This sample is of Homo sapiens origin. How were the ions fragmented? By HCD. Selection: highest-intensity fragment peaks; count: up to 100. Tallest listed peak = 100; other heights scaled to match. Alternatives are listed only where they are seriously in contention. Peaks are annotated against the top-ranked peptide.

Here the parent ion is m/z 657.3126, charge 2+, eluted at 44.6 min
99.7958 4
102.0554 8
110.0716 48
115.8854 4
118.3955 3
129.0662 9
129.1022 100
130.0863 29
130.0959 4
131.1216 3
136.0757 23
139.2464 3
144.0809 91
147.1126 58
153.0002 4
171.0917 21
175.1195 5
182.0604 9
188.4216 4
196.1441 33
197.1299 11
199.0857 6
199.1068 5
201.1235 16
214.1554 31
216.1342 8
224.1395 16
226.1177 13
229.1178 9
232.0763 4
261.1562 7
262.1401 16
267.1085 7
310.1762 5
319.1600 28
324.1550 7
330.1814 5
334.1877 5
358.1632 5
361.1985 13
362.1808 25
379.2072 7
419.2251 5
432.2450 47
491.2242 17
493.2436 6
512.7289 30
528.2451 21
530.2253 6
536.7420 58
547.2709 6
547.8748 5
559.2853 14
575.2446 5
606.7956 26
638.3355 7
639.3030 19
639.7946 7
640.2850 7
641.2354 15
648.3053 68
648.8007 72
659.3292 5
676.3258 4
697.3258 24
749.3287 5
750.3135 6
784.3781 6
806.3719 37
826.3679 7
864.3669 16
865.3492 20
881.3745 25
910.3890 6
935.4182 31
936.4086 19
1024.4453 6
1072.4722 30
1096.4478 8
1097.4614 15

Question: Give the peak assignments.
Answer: y1 +K 147.1126; y2 +D 262.1401; y3 +G 319.1600; y4 +L 432.2450; y5 +D 547.2709; y7 +MQ 806.3719; y8 +E 935.4182; y9 +H 1072.4722; y9++ 536.7420; b3 +QIH 379.2072; y1-H2O 129.1022; y1-NH3 130.0863; b2-H2O 224.1395; b3-H2O 361.1985; b3-NH3 362.1808; b4-NH3 491.2242; b7-H2O 864.3669; b7-NH3 865.3492; a2 214.1554; p-H2O++ 648.3053; p-NH3++ 648.8007; int DL-CO 201.1235; int DL 229.1178; int HE 267.1085; immonium E 102.0554; immonium H 110.0716

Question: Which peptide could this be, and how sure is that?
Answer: QIHEMQDLGDK
How sure: 0.99
Also possible: none

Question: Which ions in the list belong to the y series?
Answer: y1, y2, y3, y4, y5, y7, y8 and y9.

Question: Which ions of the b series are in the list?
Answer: b3.